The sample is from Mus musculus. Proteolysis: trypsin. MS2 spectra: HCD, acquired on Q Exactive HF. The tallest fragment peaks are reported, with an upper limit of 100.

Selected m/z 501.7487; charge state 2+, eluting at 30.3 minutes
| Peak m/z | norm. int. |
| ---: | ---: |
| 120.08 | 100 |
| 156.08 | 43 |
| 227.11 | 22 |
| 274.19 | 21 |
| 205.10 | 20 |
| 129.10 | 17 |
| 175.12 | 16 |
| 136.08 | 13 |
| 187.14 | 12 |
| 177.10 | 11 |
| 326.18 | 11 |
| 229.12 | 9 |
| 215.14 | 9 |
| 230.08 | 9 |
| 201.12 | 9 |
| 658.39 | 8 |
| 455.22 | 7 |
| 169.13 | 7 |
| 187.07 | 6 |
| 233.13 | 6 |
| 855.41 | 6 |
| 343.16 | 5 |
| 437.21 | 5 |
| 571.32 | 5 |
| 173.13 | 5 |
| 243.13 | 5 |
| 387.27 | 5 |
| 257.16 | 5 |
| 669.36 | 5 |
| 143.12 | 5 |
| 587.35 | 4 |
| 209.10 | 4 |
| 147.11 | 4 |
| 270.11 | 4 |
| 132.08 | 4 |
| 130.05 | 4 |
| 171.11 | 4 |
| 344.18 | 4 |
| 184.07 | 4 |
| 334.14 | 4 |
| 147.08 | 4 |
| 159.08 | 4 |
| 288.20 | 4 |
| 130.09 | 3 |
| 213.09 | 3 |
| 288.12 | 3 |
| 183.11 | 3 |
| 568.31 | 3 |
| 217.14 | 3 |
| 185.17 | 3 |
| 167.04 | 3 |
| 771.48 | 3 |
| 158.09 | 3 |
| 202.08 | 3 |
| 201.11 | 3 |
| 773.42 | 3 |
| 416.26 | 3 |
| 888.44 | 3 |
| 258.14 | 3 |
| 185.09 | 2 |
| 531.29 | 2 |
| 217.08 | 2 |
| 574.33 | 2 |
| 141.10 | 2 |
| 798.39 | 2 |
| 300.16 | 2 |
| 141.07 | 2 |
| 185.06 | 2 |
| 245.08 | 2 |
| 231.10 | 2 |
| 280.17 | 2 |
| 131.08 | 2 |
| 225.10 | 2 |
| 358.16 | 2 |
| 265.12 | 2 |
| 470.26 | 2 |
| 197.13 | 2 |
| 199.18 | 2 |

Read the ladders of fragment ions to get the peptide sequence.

Precursor m/z = 501.7487, charge = 2+, neutral mass = 1001.483 Da.

Starting from water plus a proton (19.018), the y series reads from the C-terminus:
y1 156.08: +137.06 = H
y2 227.11: +71.03 = A
y3 326.18: +99.07 = V
y4 455.22: +129.04 = E
y5 568.31: +113.09 = L/I
y6 669.36: +101.05 = T
y7 798.39: +129.03 = E
y8 855.41: +57.02 = G
Spacing between the final y ion and MH+: 147.08 = F

Beginning at a proton (1.007), read the b ions from the N-terminus:
b2 205.10: +204.09 = a gap that may be F + G (this step gives no order)
b3 334.14: +129.04 = E

Record: peptide FGETLEVAH, matched; mass 1001.482 Da, calculated. Caveat: nothing in these steps tells L from I.

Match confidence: 0.99
Marked peaks: 120.08 -> immonium F; 143.12 -> int VA-28; 156.08 -> y1; 159.08 -> int GE-28; 171.11 -> int VA; 177.10 -> a2; 187.07 -> int GE; 187.14 -> int TL-28; 197.13 -> int TL-18; 201.12 -> int EV-28; 205.10 -> b2; 209.10 -> y2-18; 213.09 -> int ET-18; 215.14 -> int TL; 227.11 -> y2; 229.12 -> int EV; 231.10 -> int ET; 243.13 -> int LE; 270.11 -> int GET-18; 288.12 -> int GET; 300.16 -> int EVA; 326.18 -> y3; 334.14 -> b3; 344.18 -> int ETL; 437.21 -> y4-18; 455.22 -> y4; 568.31 -> y5; 669.36 -> y6; 798.39 -> y7; 855.41 -> y8